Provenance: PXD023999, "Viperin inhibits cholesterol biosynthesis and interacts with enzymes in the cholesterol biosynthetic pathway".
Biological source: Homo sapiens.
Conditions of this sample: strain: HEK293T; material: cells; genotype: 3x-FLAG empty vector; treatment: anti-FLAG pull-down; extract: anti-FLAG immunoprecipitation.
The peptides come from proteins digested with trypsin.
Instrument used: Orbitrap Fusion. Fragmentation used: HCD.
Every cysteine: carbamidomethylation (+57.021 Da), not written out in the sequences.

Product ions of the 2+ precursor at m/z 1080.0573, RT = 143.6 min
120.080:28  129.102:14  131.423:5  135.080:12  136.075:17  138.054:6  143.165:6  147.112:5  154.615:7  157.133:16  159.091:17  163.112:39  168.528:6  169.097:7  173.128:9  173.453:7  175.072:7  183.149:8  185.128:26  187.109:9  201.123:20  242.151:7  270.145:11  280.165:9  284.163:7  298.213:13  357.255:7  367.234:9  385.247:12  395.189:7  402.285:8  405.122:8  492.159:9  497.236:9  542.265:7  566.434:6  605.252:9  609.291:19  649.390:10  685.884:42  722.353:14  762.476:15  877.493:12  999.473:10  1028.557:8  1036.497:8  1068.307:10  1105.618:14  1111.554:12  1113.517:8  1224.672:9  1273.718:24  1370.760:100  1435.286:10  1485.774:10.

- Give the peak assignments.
  147.112 = y1, 649.390 = y5, 762.476 = y6, 877.493 = y7, 1105.618 = y9, 1273.718 = y11, 1370.760 = y12, 685.884 = y12++, 1485.774 = y13, 185.128 = b2, 298.213 = b3, 385.247 = b4, 129.102 = y1-H2O, 367.234 = b4-H2O, 1036.497 = b11-H2O, 157.133 = a2, 169.097 = PA internal, 173.128 = LS-CO internal, 175.072 = SS internal, 201.123 = LS internal, 405.122 = SSDD internal, 609.291 = PPAEVD internal, 120.080 = Imm-F

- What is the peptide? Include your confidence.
  ALLSSSDDPPAEVDIFELLK (99%)

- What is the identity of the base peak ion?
  m/z 1370.760 is labelled y12, which refers to the last 12 residues (PPAEVDIFELLK), charge 1+.

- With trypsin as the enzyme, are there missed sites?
  No, none.

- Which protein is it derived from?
  TBC1 domain family member 9B (TBC1D9B, Q66K14), residues 749 to 768.